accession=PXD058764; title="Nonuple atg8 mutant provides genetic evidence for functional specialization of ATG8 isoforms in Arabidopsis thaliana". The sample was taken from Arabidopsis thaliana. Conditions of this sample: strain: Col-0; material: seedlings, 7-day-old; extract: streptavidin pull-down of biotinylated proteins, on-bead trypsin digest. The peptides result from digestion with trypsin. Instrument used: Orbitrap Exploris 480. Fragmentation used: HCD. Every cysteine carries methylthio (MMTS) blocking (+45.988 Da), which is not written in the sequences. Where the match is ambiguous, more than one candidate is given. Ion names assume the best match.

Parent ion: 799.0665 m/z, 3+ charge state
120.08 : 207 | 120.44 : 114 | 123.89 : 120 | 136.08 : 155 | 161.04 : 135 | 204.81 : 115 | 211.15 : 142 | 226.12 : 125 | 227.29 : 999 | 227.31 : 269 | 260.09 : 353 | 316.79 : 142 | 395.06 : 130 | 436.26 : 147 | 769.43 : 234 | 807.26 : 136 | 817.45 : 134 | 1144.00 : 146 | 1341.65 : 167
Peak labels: immonium F (120.08); b3 (260.09); int. PQPI (436.26); y6 (769.43); y11 (1341.65)
Call: SGDVPQPIFLEEGQEFNFTIK
Certainty: uncertain, 60%